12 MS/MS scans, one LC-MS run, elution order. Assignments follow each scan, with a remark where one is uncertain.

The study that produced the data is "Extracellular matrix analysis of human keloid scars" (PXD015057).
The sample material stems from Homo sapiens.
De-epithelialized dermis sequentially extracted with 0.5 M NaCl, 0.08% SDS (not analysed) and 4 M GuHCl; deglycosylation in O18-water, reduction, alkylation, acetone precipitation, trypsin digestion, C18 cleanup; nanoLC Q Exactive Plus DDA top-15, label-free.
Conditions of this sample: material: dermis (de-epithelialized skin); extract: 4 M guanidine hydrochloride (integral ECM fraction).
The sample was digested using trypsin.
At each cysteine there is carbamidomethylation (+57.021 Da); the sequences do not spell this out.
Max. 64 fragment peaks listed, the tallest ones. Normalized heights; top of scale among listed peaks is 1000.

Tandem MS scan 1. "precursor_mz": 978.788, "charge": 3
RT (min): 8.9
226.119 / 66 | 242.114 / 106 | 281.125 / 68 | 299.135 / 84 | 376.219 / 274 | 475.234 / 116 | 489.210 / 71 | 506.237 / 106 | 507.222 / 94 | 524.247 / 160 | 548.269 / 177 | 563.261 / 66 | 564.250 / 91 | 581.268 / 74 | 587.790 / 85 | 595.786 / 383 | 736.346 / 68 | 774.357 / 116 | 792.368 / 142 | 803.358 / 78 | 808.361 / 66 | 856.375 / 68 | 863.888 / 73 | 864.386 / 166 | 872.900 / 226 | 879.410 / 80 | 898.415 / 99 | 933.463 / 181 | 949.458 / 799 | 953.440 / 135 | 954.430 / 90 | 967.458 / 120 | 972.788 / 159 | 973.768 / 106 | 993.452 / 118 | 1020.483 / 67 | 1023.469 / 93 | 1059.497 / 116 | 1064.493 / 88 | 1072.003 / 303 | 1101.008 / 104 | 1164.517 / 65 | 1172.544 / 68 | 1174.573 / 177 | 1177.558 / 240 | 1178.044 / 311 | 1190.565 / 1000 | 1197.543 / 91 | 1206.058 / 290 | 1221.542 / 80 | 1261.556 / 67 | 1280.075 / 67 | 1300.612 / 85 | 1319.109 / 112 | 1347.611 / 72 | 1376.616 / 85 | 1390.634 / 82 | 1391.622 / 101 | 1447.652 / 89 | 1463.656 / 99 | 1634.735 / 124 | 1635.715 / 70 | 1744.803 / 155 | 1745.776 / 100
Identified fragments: no assignments
Best match: not identified
Neutral mass: 2933.342 Da

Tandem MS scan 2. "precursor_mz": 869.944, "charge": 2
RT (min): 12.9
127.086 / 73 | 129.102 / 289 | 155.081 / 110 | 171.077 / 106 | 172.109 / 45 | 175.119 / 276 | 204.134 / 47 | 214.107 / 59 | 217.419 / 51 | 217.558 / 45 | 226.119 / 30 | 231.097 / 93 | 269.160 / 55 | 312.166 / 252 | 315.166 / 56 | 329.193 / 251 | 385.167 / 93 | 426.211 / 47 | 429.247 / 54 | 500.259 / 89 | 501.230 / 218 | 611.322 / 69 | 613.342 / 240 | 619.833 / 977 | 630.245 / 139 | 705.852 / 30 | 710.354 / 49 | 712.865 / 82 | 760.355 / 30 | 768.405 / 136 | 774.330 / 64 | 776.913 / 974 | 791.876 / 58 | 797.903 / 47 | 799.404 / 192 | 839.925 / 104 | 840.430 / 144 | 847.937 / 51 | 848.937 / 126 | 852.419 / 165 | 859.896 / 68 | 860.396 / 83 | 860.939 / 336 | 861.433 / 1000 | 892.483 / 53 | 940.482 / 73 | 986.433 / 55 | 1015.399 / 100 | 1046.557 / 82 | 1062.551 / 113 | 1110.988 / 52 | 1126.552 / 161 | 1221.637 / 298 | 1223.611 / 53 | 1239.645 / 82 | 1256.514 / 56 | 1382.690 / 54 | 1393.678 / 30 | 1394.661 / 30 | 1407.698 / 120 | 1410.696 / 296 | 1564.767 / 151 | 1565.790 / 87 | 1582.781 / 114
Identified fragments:
mz,ion
127.086,internal PG-CO
155.081,internal PG
171.077,internal P[Oxidation]G
175.119,y1
312.166,y3-NH3
315.166,b3
329.193,y3
426.211,y4-NH3
500.259,y5
501.230,b5
613.342,y6
619.833,y12++
705.852,b14++
712.865,y14++
768.405,y15-NH3++
776.913,y15++
799.404,y8
860.939,p-H2O++
861.433,p-NH3++
940.482,b9
1126.552,b11
1393.678,b14-NH3
1407.698,y14-NH3
1410.696,b14
1564.767,b16
Best match: GEKGEP[Oxidation]GLRGEIGNPGR 0.70
Neutral mass: 1737.873 Da

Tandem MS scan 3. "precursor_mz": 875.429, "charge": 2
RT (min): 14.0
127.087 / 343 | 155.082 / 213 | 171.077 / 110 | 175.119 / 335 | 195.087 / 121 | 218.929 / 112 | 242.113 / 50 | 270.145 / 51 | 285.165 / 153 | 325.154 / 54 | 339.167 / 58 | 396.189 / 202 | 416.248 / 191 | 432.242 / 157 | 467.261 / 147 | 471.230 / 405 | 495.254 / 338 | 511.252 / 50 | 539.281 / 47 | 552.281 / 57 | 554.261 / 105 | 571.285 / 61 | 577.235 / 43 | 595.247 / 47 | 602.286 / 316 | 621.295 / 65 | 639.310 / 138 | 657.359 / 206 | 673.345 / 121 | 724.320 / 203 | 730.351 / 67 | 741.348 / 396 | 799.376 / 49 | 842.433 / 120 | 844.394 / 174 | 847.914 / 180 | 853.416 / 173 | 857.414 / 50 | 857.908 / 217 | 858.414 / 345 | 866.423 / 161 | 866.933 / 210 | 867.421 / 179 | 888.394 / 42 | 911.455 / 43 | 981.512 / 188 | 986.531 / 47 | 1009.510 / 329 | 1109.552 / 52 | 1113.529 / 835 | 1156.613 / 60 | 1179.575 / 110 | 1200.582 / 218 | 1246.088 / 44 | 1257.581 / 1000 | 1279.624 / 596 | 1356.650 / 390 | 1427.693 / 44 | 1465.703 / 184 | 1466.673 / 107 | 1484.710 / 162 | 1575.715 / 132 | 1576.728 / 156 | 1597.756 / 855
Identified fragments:
mz,ion
175.119,y1
285.165,b3
471.230,b5
539.281,internal P[Oxidation]GPTGL
554.261,y5-NH3
571.285,y5
724.320,y7-NH3
741.348,y7
866.423,p-H2O++
866.933,p-NH3++
911.455,y9
981.512,a11
1009.510,b11
1109.552,y11
1179.575,b13
1279.624,y13
1465.703,y15
1575.715,b17
1576.728,b17 iso1
Best match: GARGEP[Oxidation]GPTGLP[Oxidation]GPP[Oxidation]GER 0.35
Neutral mass: 1748.843 Da

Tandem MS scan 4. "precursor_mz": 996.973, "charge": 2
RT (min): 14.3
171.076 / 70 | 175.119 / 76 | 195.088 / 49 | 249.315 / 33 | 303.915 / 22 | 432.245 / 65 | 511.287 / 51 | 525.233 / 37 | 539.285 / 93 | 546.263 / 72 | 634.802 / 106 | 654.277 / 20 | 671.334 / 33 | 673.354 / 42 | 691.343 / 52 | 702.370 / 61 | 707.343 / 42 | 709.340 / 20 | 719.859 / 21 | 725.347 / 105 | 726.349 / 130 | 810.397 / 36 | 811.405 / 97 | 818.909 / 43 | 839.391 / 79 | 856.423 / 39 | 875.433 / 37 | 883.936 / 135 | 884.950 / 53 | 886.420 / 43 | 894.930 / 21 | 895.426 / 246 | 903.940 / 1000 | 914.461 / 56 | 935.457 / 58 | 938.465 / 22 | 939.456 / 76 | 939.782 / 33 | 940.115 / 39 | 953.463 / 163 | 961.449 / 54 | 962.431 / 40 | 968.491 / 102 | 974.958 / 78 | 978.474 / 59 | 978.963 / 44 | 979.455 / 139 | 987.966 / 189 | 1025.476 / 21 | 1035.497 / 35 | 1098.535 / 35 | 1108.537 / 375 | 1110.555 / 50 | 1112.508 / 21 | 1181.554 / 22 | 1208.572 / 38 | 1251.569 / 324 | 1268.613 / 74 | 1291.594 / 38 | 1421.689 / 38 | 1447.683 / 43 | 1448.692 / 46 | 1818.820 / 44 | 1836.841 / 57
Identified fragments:
mz,ion
171.076,internal P[Oxidation]G
175.119,y1
539.285,internal P[Oxidation]GPTGL
546.263,y6
634.802,y13++
691.343,y14++
702.370,y7
707.343,b8-H2O
719.859,y15++
725.347,b8
810.397,y17-NH3++
818.909,y17++
894.930,y19-H2O++
895.426,b10
903.940,y19++
987.966,p-H2O++
1098.535,y11
1251.569,y13-NH3
1268.613,y13
1291.594,b14
1421.689,y15-NH3
1447.683,b15
1448.692,b15 iso1
1818.820,b20
Best match: GEP[Oxidation]GPTGLP[Oxidation]GPP[Oxidation]GERGGP[Oxidation]GSR 0.35
Neutral mass: 1991.931 Da

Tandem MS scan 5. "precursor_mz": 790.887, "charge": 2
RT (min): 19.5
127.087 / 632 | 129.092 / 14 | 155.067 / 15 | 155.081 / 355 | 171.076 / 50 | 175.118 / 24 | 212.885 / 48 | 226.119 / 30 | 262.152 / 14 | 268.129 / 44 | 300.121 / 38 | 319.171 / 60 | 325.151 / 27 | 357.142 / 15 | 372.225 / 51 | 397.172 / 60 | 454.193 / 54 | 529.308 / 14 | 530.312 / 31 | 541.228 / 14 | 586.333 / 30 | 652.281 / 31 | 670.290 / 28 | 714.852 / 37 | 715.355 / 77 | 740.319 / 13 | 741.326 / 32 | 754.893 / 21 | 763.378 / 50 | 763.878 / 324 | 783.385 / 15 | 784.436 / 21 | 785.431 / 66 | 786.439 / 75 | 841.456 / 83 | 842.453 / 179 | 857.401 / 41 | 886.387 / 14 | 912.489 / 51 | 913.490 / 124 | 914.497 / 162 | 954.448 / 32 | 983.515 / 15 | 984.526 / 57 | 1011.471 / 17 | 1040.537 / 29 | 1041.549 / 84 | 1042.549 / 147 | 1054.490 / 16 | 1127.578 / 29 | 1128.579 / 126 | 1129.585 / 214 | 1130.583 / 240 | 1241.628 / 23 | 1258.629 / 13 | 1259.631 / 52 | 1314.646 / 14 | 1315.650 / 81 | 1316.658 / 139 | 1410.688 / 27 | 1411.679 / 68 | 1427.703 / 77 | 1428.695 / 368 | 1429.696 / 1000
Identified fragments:
mz,ion
127.087,a2
155.081,b2
175.118,y1
226.119,internal AGP
262.152,y2
268.129,b3
300.121,internal P[Oxidation]GE
319.171,y3
325.151,b4
397.172,internal PP[Oxidation]GE
454.193,b5
529.308,y5
541.228,b6
586.333,y6
740.319,b9
784.436,y8
841.456,y9
912.489,y10
983.515,y11
1040.537,y12
1127.578,y13
Best match: GPP[Oxidation]GESGAAGPTGPIGSR 0.30 / GP[Oxidation]PGESGAAGPTGPIGSR 0.10
These differ only in where the modification sits.
Neutral mass: 1579.759 Da

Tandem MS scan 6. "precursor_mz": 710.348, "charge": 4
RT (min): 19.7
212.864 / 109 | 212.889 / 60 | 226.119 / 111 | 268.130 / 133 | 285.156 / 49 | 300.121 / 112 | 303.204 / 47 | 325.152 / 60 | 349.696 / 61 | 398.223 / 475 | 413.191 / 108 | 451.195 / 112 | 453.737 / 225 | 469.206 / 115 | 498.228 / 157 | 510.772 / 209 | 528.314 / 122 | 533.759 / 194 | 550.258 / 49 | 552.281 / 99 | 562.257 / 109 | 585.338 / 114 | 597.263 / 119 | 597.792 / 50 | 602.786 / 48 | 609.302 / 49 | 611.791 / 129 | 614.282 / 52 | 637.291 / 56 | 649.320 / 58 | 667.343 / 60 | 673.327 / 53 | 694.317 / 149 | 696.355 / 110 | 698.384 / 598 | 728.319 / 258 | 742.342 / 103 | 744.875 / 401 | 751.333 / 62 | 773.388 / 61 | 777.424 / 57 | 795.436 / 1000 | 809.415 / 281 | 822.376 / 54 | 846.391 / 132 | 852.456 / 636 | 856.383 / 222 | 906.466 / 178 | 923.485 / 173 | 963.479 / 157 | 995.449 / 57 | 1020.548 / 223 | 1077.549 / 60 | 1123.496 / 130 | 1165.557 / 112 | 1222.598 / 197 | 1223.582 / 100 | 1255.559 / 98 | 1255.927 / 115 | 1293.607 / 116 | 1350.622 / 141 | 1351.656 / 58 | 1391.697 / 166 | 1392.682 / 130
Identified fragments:
mz,ion
226.119,internal PQ
268.130,internal GPP[Oxidation]
285.156,internal QGV
300.121,internal P[Oxidation]GE
303.204,y3
325.152,internal GGPP[Oxidation]
349.696,y7++
398.223,y8++
453.737,y10-NH3++
469.206,internal PP[Oxidation]GGSG
510.772,y11++
528.314,y5
552.281,internal P[Oxidation]GPQGV
562.257,b13++
585.338,y6
602.786,b14-H2O++
611.791,b14++
614.282,internal P[Oxidation]GEKGE
696.355,y16++
698.384,y7
742.342,b8
744.875,y17++
773.388,y18++
795.436,y8
852.456,y9
856.383,b10
906.466,y10-NH3
923.485,y10
1020.548,y11
1123.496,b13
1293.607,b15
1350.622,b16
1391.697,y16
Best match: GAP[Oxidation]GEKGEGGPP[Oxidation]GVAGPP[Oxidation]GGSGPAGPP[Oxidation]GPQGVK 0.70
Neutral mass: 2837.363 Da

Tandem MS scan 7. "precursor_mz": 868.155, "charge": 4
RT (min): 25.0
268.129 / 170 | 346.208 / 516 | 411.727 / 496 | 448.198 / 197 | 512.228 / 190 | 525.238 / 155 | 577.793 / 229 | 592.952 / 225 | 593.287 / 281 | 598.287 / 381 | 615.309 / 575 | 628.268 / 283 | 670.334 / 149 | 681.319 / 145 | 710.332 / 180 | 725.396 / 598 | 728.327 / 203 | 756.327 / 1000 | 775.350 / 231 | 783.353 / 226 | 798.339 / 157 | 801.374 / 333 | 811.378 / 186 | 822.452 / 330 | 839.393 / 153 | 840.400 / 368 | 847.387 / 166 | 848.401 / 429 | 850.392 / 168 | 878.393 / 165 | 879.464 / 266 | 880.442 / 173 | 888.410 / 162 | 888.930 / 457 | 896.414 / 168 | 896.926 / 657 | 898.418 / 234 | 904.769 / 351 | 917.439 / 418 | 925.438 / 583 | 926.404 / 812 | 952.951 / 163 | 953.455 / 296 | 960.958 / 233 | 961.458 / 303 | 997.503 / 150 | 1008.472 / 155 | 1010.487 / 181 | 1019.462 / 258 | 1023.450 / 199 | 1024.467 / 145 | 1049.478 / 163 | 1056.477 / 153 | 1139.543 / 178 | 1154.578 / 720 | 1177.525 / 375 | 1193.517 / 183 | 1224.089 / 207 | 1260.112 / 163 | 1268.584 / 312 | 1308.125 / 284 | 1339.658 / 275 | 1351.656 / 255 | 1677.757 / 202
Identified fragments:
mz,ion
268.129,internal P[Oxidation]GP
346.208,y4
512.228,b11++
577.793,y13++
598.287,y20+++
615.309,y7
628.268,internal P[Oxidation]GDRGE
670.334,y15++
728.327,a8
756.327,b8
775.350,b17++
801.374,y9
839.393,b19++
848.401,y19++
888.410,y20-NH3++
896.926,y20++
925.438,y21++
926.404,b10
960.958,y22++
961.458,y22++ iso1
1008.472,b23++
1023.450,b11
1154.578,y13
1177.525,b13
1224.089,y28++
1339.658,y15
1677.757,b19
Best match: GAP[Oxidation]GDRGEP[Oxidation]GPPGPAGFAGPP[Oxidation]GADGQPGAKGEPGDAGAK 0.30
Neutral mass: 3468.591 Da

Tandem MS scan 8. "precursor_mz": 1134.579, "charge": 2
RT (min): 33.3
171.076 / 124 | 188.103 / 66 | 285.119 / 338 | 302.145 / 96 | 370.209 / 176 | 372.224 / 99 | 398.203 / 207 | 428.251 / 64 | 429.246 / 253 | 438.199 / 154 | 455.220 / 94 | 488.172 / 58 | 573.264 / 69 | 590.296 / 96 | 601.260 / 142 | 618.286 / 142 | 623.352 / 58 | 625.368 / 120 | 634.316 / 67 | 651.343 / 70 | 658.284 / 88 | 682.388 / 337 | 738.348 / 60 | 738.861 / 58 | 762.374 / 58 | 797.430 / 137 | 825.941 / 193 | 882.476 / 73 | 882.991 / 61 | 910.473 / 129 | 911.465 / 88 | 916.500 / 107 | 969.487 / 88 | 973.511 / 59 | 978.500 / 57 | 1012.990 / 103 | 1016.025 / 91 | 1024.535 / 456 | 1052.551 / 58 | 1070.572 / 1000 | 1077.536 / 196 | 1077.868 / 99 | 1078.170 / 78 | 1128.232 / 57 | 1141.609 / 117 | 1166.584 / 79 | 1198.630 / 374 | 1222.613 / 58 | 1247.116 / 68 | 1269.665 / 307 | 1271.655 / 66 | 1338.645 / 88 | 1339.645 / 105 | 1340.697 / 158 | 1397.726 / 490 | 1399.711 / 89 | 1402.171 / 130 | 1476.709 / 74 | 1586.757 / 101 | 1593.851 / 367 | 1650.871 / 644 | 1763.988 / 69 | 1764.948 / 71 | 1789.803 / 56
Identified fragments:
mz,ion
171.076,internal P[Oxidation]G
285.119,internal P[Oxidation]GN
372.224,y4
398.203,internal P[Oxidation]GNI
429.246,y5
488.172,b5-NH3
590.296,a6
601.260,b6-NH3
618.286,b6
625.368,y7
658.284,b7-NH3
682.388,y8
797.430,y19++
825.941,y20++
882.476,y21++
911.465,b21-H2O++
916.500,y10
973.511,y11
1016.025,y24-NH3++
1024.535,y24++
1070.572,y12
1141.609,y13
1198.630,y14
1269.665,y15
1340.697,y16
1397.726,y17
1586.757,b18
1593.851,y19
1650.871,y20
Best match: GYP[Oxidation]GNIGPVGAAGAPGPHGPVGPAGK 0.70
Neutral mass: 2267.143 Da

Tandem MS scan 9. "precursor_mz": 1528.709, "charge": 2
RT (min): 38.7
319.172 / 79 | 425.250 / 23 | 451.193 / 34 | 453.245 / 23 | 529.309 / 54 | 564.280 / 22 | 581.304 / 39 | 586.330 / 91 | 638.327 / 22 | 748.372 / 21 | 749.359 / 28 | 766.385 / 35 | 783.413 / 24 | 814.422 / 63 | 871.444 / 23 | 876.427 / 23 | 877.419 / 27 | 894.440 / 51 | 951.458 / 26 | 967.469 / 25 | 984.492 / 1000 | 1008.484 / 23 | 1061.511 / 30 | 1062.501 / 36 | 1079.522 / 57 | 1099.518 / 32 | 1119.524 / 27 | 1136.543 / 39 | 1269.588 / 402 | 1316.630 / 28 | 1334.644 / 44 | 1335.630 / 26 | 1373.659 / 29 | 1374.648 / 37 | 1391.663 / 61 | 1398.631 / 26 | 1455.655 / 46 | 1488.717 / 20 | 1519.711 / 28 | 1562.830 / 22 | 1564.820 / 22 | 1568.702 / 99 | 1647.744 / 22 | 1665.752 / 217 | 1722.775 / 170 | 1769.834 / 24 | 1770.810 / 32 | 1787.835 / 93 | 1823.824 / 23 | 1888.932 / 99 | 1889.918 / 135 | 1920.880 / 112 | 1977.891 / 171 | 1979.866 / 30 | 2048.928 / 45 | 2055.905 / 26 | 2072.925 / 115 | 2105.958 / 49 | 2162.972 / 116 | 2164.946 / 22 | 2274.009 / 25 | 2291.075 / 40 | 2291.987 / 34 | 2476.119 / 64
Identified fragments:
mz,ion
319.172,y3
425.250,a5
453.245,b5
529.309,y5
564.280,b6-NH3
581.304,b6
586.330,y6
638.327,b7
748.372,b8-H2O
749.359,b8-NH3
766.385,b8
814.422,y8
871.444,y9
876.427,b9-H2O
877.419,b9-NH3
894.440,b9
951.458,b10
967.469,y10-NH3
984.492,y10
1008.484,b11
1061.511,b12-H2O
1062.501,b12-NH3
1079.522,b12
1099.518,y11
1119.524,b13-NH3
1136.543,b13
1269.588,y13
1316.630,b15-H2O
1334.644,b15
1373.659,b16-H2O
1374.648,b16-NH3
1391.663,b16
1398.631,y14
1455.655,y15
1488.717,b17
1519.711,p-H2O++
1568.702,y16
1647.744,y17-H2O
1665.752,y17
1722.775,y18
1769.834,b20-H2O
1770.810,b20-NH3
1787.835,b20
1823.824,y19
1920.880,y20
1977.891,y21
2048.928,y22
2055.905,b23-NH3
2072.925,b23
2105.958,y23
2162.972,y24
2274.009,y25-NH3
2476.119,y27
Best match: GPQGLQGQQGGAGPTGPP[Oxidation]GEP[Oxidation]GDP[Oxidation]GPMGPIGSR 0.75
Neutral mass: 3055.403 Da

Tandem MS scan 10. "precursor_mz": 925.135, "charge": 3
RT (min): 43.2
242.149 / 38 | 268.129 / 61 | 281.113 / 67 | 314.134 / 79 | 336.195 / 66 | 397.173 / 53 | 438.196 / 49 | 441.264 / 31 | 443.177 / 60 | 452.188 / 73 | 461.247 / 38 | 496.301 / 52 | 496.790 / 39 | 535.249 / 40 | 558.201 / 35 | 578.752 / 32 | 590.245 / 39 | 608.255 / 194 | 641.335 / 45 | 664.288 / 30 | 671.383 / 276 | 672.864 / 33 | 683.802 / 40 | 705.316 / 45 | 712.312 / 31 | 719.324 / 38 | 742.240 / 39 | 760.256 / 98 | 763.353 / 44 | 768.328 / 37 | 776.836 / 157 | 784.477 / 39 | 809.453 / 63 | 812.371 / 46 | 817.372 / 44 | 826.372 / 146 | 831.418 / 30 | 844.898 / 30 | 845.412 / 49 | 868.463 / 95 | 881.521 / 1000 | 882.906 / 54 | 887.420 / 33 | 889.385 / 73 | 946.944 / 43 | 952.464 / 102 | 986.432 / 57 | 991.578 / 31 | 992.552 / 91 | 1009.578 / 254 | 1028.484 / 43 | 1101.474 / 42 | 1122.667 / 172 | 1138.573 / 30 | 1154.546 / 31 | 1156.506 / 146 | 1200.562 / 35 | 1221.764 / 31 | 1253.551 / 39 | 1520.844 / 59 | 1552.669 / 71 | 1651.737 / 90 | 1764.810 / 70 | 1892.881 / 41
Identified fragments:
mz,ion
242.149,internal IQ
268.129,internal P[Oxidation]GP
336.195,y6++
397.173,internal PP[Oxidation]GE
438.196,internal P[Oxidation]GPP[Oxidation]G
441.264,y8++
452.188,b5
461.247,y4
535.249,internal P[Oxidation]GPP[Oxidation]GP
578.752,b13++
671.383,y6
683.802,b15++
712.312,b16++
776.836,b17++
809.453,y15++
817.372,b18-H2O++
826.372,b18++
881.521,y8
882.906,b19++
889.385,b10
946.944,b20++
986.432,b11
991.578,y9-H2O
992.552,y9-NH3
1009.578,y9
1122.667,y10
1156.506,b13
1253.551,b14
1520.844,y14
1552.669,b17
1651.737,b18
1764.810,b19
1892.881,b20
Best match: GEAGHP[Oxidation]GPP[Oxidation]GPP[Oxidation]GPP[Oxidation]GEVIQPLPIQASR 0.65
Neutral mass: 2772.383 Da

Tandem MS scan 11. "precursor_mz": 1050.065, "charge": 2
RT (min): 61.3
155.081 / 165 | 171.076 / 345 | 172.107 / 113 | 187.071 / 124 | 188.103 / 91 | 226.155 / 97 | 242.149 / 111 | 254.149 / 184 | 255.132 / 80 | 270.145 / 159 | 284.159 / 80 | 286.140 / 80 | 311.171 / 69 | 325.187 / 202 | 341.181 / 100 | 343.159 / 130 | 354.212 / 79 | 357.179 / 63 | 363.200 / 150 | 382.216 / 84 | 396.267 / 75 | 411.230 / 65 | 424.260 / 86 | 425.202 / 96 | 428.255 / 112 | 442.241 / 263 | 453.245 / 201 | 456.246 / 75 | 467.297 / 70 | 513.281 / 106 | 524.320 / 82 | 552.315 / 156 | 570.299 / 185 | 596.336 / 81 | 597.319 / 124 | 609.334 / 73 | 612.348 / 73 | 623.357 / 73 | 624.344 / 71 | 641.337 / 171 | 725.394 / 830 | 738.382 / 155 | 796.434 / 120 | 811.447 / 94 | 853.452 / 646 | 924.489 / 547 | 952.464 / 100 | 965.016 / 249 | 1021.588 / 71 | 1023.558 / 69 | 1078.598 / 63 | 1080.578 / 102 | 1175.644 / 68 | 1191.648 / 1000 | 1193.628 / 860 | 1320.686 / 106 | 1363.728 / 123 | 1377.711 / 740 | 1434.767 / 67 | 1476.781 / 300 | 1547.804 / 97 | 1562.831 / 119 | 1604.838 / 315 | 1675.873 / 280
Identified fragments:
mz,ion
242.149,internal GIA
254.149,internal PGV
286.140,internal VGE
325.187,b4
357.179,internal AVGE
424.260,b5
453.245,internal PGVAGA
513.281,y5
524.320,a7
552.315,b7
570.299,y6
596.336,y13++
623.357,b8
641.337,y7
811.447,y9
965.016,y22++
1021.588,y11
1078.598,y12
1191.648,y13
1320.686,y14
1377.711,y15
1476.781,y16
1547.804,y17
1604.838,y18
1675.873,y19
Best match: GLPGVAGAVGEP[Oxidation]GPLGIAGPP[Oxidation]GAR 0.70 / GLPGVAGAVGEP[Oxidation]GPLGIAGP[Oxidation]PGAR 0.05
These differ only in where the modification sits.
Neutral mass: 2098.115 Da

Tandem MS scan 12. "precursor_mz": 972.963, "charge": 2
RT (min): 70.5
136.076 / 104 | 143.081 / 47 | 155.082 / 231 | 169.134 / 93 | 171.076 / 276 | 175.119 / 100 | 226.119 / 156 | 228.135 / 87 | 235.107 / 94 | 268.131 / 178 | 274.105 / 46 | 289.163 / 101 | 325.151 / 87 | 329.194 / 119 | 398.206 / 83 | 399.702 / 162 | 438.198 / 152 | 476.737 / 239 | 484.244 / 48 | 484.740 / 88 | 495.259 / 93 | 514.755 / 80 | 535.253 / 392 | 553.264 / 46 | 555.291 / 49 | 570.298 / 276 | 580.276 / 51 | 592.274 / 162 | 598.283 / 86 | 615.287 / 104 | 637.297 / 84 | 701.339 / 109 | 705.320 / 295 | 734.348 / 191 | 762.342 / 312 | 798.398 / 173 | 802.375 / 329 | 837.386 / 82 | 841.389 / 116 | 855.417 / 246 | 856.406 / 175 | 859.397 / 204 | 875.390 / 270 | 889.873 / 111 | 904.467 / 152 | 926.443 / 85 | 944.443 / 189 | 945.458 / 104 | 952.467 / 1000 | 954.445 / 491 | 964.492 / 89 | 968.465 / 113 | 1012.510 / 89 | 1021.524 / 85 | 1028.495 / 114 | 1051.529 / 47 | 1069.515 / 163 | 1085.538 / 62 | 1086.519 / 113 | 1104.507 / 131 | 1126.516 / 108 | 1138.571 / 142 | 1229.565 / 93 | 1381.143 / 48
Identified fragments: no assignments
Best match: not identified
Neutral mass: 1943.911 Da